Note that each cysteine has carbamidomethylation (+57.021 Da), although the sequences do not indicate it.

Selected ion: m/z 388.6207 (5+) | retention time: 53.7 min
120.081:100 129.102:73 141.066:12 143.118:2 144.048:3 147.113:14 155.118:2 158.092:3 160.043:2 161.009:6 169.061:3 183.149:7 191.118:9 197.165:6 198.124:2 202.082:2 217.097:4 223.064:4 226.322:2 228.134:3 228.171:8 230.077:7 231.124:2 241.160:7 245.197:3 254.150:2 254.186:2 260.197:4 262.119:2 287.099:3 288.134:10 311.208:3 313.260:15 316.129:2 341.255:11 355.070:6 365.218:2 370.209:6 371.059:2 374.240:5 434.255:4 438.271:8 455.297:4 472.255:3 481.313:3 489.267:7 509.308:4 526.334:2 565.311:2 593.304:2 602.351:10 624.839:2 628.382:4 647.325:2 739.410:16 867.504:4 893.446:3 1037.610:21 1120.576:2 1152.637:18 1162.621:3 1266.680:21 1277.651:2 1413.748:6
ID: KVINAFNDGLKHLDNLK, near certain, 99%
PTMs: none | Molecular formula: C87H143N25O25 | Error: -0.8 ppm | Explained intensity: 74% | Backbone bonds with an ion: 14 of 16 | Order not fixed by the main ion series: K1-V2, G9-L10
Peak identities: imm F at 120.08 | y1-H2O at 129.10 | y1 at 147.11 | internal ND-CO at 202.08 | internal IN at 228.13 | b2 at 228.17 | internal ND at 230.08 | y2 at 260.20 | internal FN at 262.12 | internal NDG at 287.10 | a3 at 313.26 | b3 at 341.26 | y6++ at 370.21 | y3 at 374.24 | y7++ at 434.26 | b4-NH3 at 438.27 | b4 at 455.30 | y4 at 489.27 | b5-NH3 at 509.31 | b5 at 526.33 | y5 at 602.35 | y11-H2O++ at 624.84 | y6 at 739.41 | y7 at 867.50 | y9 at 1037.61 | y10 at 1152.64 | y11 at 1266.68 | y12 at 1413.75

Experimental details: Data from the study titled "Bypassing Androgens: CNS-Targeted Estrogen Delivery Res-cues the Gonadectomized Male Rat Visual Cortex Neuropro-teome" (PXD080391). Organism of origin: Rattus norvegicus. enzyme=trypsin. Spectra were acquired on Orbitrap Exploris 480.